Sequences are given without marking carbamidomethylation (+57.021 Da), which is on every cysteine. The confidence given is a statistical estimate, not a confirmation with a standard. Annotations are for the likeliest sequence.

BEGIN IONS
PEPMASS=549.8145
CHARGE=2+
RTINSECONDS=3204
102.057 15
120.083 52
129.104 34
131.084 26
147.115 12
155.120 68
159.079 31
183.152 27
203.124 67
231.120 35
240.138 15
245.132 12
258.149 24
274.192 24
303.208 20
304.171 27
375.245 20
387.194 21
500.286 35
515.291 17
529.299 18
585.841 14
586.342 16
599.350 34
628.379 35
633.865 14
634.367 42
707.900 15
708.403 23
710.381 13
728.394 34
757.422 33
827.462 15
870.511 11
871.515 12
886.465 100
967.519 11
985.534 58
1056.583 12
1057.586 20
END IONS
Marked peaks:
ion	m/z
imm. E	102.057
b3-H2O+	240.138
b3+	258.149
y3+	387.194
y4+	500.286
b6+	599.350
y6-H2O+	710.381
y6+	728.394
b8+	827.462
Match: GLSLEVIDPR
Probability correct: 45%
Other candidates: GISLEVIDPR, probability 45%
The I/L forms fit the peaks equally well.
Measured neutral mass: 1097.614 Da

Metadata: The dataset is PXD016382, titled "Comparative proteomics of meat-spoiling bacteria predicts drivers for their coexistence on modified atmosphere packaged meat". Sample conditions: material: bacterial cells; medium: meat simulation medium; time: exponential growth phase. The digesting enzyme was trypsin. Instrument: Q Exactive HF-X; fragmentation: HCD.